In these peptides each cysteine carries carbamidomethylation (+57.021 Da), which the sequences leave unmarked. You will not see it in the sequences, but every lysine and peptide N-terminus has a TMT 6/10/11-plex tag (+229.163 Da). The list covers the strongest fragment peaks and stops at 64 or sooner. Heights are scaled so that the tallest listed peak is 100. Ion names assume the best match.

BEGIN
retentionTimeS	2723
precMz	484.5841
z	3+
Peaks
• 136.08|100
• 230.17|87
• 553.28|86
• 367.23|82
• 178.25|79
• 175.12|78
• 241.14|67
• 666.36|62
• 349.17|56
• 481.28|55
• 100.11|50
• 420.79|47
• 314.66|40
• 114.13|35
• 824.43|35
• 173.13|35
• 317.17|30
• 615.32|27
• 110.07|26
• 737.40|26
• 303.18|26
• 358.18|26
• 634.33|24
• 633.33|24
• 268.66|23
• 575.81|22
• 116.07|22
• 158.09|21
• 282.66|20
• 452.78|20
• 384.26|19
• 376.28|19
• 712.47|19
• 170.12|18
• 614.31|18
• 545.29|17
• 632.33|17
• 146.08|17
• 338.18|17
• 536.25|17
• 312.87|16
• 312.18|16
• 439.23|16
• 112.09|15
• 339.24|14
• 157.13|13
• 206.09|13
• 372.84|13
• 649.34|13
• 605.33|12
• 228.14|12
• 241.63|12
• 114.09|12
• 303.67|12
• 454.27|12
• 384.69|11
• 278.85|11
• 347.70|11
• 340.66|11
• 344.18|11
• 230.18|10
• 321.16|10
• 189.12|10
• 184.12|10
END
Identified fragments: H immonium = 110.07, R-NH3 immonium = 112.09, Y immonium = 136.08, y1-NH3 = 158.09, y1 = 175.12, b1^2+ = 184.12, int(IN) = 228.14, whole tag = 230.17, b2^2+ = 241.14, b3^2+ = 314.66, y2-NH3 = 321.16, y2 = 338.18, a1 = 339.24, b4-H2O^2+ = 349.17, b4^2+ = 358.18, b1 = 367.23, b5-H2O^2+ = 384.69, y3 = 439.23, b2 = 481.28, y4-NH3 = 536.25, y4 = 553.28, y5-NH3 = 649.34, y5 = 666.36, y6 = 737.40, y7 = 824.43
Ranked matches:
* HNM[Oxidation]SAINTYR, high
Modifications: oxidation on M3; Calculated mass: 1450.7190 Da; Cleavages seen: 9 of 9; From protein: Flagellin (Dhaf_4189, B8FTV4)

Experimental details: Derived from Desulfitobacterium hafniense DCB-2. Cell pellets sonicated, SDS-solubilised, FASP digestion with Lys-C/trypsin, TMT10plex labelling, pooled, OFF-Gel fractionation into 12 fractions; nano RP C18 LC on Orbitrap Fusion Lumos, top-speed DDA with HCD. Conditions of this sample: strain: DCB-2; material: cells; extract: OFF-Gel peptide fraction; fraction: 12. Peptides were generated by digestion with trypsin. Fragmentation: HCD; instrument: Orbitrap Fusion Lumos.